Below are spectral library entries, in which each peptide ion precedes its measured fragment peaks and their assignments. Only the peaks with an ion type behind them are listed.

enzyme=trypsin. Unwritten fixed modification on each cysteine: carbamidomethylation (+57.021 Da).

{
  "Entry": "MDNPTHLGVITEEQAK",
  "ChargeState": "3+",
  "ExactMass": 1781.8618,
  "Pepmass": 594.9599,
  "peak_list": [[705.344, 999, "y6"], [974.498, 485, "y9"], [218.156, 412, "y2"], [147.118, 409, "y1"], [130.083, 403, "y1-NH3"], [336.174, 366, "int PTH"], [604.298, 350, "y5"], [475.257, 323, "y4"], [678.288, 267, "b6-H2O"], [247.071, 253, "b2"], [270.187, 253, "int LGV"], [129.106, 252, "y1-H2O"], [329.187, 252, "y3-NH3"], [361.116, 252, "b3"], [449.252, 252, "int PTHL"], [965.462, 252, "b9"], [1087.563, 252, "y10"], [818.399, 216, "y7"], [457.228, 215, "y4-H2O"], [308.177, 202, "int HLG"], [1224.652, 202, "y11"], [506.275, 201, "int PTHLG"], [559.222, 201, "b5"], [488.197, 178, "int TEEQ"], [937.474, 178, "a9"], [866.390, 151, "b8"]]
}
Confidence: 99%

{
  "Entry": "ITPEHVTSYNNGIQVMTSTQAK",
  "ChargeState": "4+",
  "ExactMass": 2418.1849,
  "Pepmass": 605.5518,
  "peak_list": [[766.377, 999, "y7"], [364.162, 838, "int PEH"], [187.146, 705, "a2"], [215.141, 682, "b2"], [635.328, 619, "y6"], [218.155, 589, "y2"], [447.257, 524, "y4"], [564.276, 520, "int PEHVT"], [534.283, 500, "y5"], [200.143, 465, "y2-H2O"], [329.185, 364, "y3-NH3"], [1313.618, 357, "b12"], [465.208, 335, "int TPEH"], [865.419, 317, "b8"], [488.252, 315, "y9-H2O++"], [328.196, 298, "y3-H2O"], [346.211, 272, "y3"], [976.479, 272, "y9-NH3"], [1142.510, 230, "b10"], [975.480, 223, "y9-H2O"], [993.528, 223, "y9"], [651.303, 207, "int PEHVTS"]]
}
Confidence: 99%

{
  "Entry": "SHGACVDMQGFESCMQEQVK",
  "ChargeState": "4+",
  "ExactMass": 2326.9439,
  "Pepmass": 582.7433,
  "peak_list": [[727.269, 999, "b7"], [225.101, 977, "b2"], [282.122, 587, "b3"], [513.185, 426, "b5"], [246.189, 337, "y2"], [503.277, 337, "y4"], [356.230, 302, "y3-H2O"], [357.220, 282, "y3-NH3"], [1043.416, 261, "b10"], [485.189, 249, "b9-NH3++"], [513.206, 248, "b10-H2O++"], [353.152, 248, "b4"], [631.347, 248, "y5"], [727.307, 248, "y12-NH3++"], [612.256, 246, "b6"], [762.373, 246, "y6"], [485.281, 235, "y4-H2O"], [1009.423, 231, "y8"], [130.089, 217, "y1-NH3"], [517.208, 209, "int MQEQ"], [374.239, 197, "y3"], [614.321, 195, "y5-NH3"], [335.149, 195, "b4-H2O"], [375.132, 194, "int CVD"], [858.323, 192, "b8"], [1138.456, 191, "y9"]]
}
Confidence: 99%

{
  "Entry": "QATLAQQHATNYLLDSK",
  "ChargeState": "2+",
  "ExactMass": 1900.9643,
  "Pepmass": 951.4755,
  "peak_list": [[234.144, 999, "y2"], [301.152, 981, "b3"], [349.174, 859, "y3"], [283.144, 693, "b3-H2O"], [200.103, 580, "b2"], [215.141, 580, "int TL"], [183.079, 561, "b2-NH3"], [284.133, 549, "b3-NH3"], [468.243, 490, "b5-NH3"], [266.125, 446, "int QH"], [397.211, 446, "b4-NH3"], [595.318, 414, "b6-H2O"], [467.259, 414, "b5-H2O"], [953.468, 402, "y8"], [1422.695, 402, "b13-H2O"], [209.107, 401, "int HA"], [396.215, 401, "b4-H2O"], [462.248, 401, "y4"], [1271.616, 381, "y11-H2O"], [217.113, 358, "y2-NH3"], [1161.573, 358, "y10"], [700.351, 357, "y12-H2O++"], [861.388, 357, "b8-NH3"], [1310.622, 324, "b12-NH3"], [738.407, 313, "y6"], [342.203, 280, "int LLD"], [450.192, 270, "int ATNY"], [575.338, 268, "y5"], [147.114, 268, "y1"]]
}
Confidence: 99%